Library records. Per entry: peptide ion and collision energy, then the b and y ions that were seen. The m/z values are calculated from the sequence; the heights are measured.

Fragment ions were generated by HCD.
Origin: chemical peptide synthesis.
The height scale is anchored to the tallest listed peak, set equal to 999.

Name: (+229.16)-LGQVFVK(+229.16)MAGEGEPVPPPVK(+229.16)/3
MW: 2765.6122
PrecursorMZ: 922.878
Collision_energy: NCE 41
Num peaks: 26
286.702 140 y3²⁺
335.228 340 y4²⁺
343.254 250 b1
376.276 559 y1
383.755 100 y5²⁺
400.276 120 b2
475.344 110 y2
528.334 280 b3
572.397 749 y3
615.902 240 b7²⁺
627.403 240 b4
669.450 999 y4
681.423 110 b8²⁺
716.941 140 b9²⁺
745.452 70 b10²⁺
766.502 829 y5
774.471 190 b5
809.973 140 b11²⁺
838.484 120 b12²⁺
873.540 150 b6
903.005 290 b13²⁺
951.532 120 b14²⁺
1001.066 30 b15²⁺
1230.797 50 b7
1277.730 30 y10
1361.838 30 b8

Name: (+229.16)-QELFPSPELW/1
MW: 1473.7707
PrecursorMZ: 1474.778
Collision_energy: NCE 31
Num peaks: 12
318.181 50 y2
358.229 120 b1
487.271 470 b2
544.277 130 y4
600.355 709 b3
728.361 130 y6
747.424 999 b4
844.477 80 b5
875.430 50 y7
931.509 250 b6
1157.604 130 b8
1270.688 120 b9

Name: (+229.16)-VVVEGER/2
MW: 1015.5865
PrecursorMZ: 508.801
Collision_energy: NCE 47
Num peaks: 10
175.119 999 y1
329.239 450 b1
361.183 280 y3
428.307 500 b2
490.226 50 y4
527.375 240 b3
589.294 50 y5
656.418 90 b4
688.362 70 y6
713.440 40 b5

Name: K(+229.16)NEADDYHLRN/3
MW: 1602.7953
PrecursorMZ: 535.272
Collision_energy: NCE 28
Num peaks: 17
133.061 539 y1
270.156 519 y4²⁺
289.162 330 y2
301.179 529 b3²⁺
351.688 480 y5²⁺
402.246 609 y3
409.201 380 y6²⁺
472.308 999 b2
502.233 350 y8²⁺
539.305 549 y4
601.351 919 b3
601.786 390 b8²⁺
702.368 549 y5
787.415 220 b5
817.395 250 y6
902.442 579 b6
932.422 699 y7

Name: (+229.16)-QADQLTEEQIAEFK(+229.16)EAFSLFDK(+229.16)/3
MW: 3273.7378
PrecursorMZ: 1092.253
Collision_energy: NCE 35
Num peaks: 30
120.081 27 imm(F)
358.229 324 b1
376.276 999 y1
429.266 162 b2
491.303 162 y2
544.293 648 b3
638.371 216 y3
672.351 297 b4
751.455 81 y4
771.950 27 y9²⁺
785.435 243 b5
838.487 189 y5
845.484 108 y10²⁺
886.483 162 b6
910.006 27 y11²⁺
945.524 81 y12²⁺
985.556 162 y6
1002.066 27 y13²⁺
1015.526 135 b7
1045.562 108 b14²⁺
1056.593 189 y7
1110.083 54 b15²⁺
1130.617 27 y15²⁺
1144.568 162 b8
1145.602 189 b16²⁺
1185.635 135 y8
1245.662 54 y17²⁺
1272.627 135 b9
1385.711 81 b10
1585.791 27 b12

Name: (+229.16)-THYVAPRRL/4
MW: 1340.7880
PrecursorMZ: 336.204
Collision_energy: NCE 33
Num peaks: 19
234.642 130 b2²⁺
271.182 140 y4²⁺
288.203 80 y2
306.701 290 y5²⁺
316.174 100 b3²⁺
331.218 649 b1
337.866 100 y8³⁺
352.205 20 b7³⁺
356.235 829 y6²⁺
365.708 30 b4²⁺
401.226 20 b5²⁺
437.767 999 y7²⁺
449.753 40 b6²⁺
468.277 579 b2
506.296 50 y8²⁺
541.357 50 y4
612.394 60 y5
631.340 50 b3
711.462 20 y6

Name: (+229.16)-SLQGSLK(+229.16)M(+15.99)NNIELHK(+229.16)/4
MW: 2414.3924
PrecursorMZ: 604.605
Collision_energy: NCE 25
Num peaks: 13
257.171 908 y2²⁺
313.713 409 y3²⁺
317.202 45 b1
376.276 802 y1
378.234 121 y4²⁺
430.286 91 b2
434.776 76 y5²⁺
491.798 15 y6²⁺
513.335 999 y2
534.313 15 y9³⁺
548.819 15 y7²⁺
558.345 121 b3
586.874 681 b7²⁺

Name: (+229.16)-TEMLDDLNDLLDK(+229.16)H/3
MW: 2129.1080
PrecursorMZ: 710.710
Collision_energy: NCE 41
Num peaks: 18
156.077 859 y1
257.171 130 y2²⁺
314.684 100 y3²⁺
331.218 110 b1
371.226 100 y4²⁺
460.260 360 b2
513.335 490 y2
591.301 649 b3
628.362 340 y3
704.385 250 b4
741.446 270 y4
819.412 340 b5
854.530 80 y5
934.439 999 b6
969.557 60 y6
1047.523 100 b7
1083.600 30 y7
1276.593 150 b9

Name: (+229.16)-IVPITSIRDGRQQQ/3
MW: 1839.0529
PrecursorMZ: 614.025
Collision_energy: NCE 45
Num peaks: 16
147.076 80 y1
275.135 20 y2
343.254 460 b1
442.323 999 b2
444.226 10 y7²⁺
539.375 30 b3
594.808 10 y10²⁺
616.316 200 y5
641.390 10 b10²⁺
652.460 90 b4
699.876 70 y12²⁺
719.441 10 b11²⁺
731.343 80 y6
749.410 20 y13²⁺
753.507 20 b5
840.539 20 b6

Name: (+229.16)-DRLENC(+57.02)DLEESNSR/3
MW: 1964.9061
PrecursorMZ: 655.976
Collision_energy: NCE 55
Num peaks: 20
175.119 999 y1
251.153 537 b2²⁺
262.151 313 y2
307.695 45 b3²⁺
345.197 895 b1
372.216 224 b4²⁺
376.194 119 y3
429.238 149 b5²⁺
463.226 388 y4
501.298 75 b2
509.253 89 b6²⁺
566.766 716 b7²⁺
592.269 194 y5
614.382 30 b3
623.308 30 b8²⁺
721.311 89 y6
743.425 45 b4
834.395 75 y7
857.468 45 b5
1132.525 75 b7

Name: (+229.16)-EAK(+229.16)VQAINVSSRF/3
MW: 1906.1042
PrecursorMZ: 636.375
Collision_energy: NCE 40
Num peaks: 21
166.086 150 y1
322.187 40 y2
359.213 370 b1
394.258 380 b3²⁺
409.219 50 y3
443.792 250 b4²⁺
496.251 140 y4
507.821 859 b5²⁺
543.340 999 b6²⁺
595.320 70 y5
599.882 390 b7²⁺
656.903 859 b8²⁺
706.437 190 b9²⁺
709.363 230 y6
739.438 80 y11²⁺
774.957 180 y12²⁺
793.469 120 b11²⁺
822.447 150 y7
893.484 220 y8
1021.543 180 y9
1120.611 140 y10

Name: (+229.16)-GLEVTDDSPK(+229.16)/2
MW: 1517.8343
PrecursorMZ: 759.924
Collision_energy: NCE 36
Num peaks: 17
287.192 160 b1
376.276 260 y1
400.276 200 b2
473.328 559 y2
529.318 559 b3
560.361 999 y3
628.387 280 b4
675.387 350 y4
729.434 130 b5
790.414 90 y5
844.461 390 b6
891.462 270 y6
959.488 959 b7
990.531 130 y7
1046.520 230 b8
1119.573 90 y8
1232.657 40 y9

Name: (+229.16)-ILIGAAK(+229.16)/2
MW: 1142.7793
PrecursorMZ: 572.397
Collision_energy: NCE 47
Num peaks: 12
343.254 999 b1
376.276 370 y1
447.313 220 y2
456.338 609 b2
518.350 120 y3
569.422 130 b3
575.371 390 y4
626.444 150 b4
688.456 140 y5
697.481 70 b5
768.518 10 b6
801.540 120 y6

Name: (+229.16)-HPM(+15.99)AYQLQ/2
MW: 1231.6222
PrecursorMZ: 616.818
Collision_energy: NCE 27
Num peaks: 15
147.076 230 y1
260.160 280 y2
341.681 70 b4²⁺
367.229 160 b1
388.219 40 y3
423.212 150 b5²⁺
487.242 999 b6²⁺
543.784 360 b7²⁺
551.282 20 y4
611.317 30 b3
682.354 60 b4
845.418 160 b5
866.408 50 y7
973.476 280 b6
1086.560 130 b7